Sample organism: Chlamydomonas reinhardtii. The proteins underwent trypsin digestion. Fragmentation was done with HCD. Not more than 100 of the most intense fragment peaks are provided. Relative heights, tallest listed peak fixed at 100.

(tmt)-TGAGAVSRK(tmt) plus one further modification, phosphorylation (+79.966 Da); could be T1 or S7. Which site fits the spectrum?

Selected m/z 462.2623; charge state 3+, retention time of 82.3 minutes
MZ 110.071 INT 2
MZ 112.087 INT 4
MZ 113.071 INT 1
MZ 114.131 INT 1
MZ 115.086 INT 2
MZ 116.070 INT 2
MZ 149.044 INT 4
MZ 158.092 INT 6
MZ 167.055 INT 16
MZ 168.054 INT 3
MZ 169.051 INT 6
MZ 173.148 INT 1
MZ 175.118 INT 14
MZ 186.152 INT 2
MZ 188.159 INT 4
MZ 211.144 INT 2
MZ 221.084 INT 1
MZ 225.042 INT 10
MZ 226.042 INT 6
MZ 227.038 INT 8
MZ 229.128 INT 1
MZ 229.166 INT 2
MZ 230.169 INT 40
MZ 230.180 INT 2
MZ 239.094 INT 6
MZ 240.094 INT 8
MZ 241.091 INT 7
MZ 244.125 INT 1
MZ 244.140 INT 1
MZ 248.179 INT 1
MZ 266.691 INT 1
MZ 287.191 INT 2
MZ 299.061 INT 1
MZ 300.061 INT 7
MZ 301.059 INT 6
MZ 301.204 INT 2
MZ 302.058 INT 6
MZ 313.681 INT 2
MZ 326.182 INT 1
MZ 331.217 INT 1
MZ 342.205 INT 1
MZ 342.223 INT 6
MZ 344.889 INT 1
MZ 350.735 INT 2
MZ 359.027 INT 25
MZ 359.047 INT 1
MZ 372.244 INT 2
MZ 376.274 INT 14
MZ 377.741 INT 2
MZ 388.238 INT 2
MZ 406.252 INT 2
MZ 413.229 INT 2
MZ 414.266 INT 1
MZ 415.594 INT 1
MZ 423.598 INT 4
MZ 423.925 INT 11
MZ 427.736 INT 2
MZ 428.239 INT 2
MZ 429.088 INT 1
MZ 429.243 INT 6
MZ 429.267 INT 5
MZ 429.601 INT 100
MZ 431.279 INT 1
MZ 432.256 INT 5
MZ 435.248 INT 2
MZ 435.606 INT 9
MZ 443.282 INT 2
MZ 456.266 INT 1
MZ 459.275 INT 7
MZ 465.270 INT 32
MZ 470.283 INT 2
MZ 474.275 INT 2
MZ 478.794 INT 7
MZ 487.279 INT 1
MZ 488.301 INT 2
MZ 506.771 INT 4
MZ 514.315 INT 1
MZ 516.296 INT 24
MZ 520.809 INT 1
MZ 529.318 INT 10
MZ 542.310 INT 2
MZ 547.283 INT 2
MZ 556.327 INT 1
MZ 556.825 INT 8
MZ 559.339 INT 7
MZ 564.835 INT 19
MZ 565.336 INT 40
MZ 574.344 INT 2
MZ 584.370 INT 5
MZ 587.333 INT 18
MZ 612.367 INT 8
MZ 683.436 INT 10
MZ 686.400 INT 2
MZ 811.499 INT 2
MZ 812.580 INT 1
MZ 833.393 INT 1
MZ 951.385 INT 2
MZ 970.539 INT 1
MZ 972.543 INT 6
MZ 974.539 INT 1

It sits on S7: (tmt)-TGAGAVS(ph)RK(tmt). Looking at b3 at 459.275, b4 at 516.296 and b5 at 587.333, the match is with S7, not with T1.

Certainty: secure, 99%
What each peak is: y1 +K(tmt) (376.274), y2++ +R (266.691), b1 +(tmt)-T (331.217), b2 +G (388.238), b3 +A (459.275), b4 +G (516.296), b5 +A (587.333), b6 +V (686.400), y3-H3PO4++ (301.204), y4-H3PO4++ (350.735), y8-H3PO4++ (478.794), a3 (431.279), a4 (488.301), a5 (559.339), p-H3PO4+++ (429.601), imm(R-NH3) (112.087), tag ion (230.169)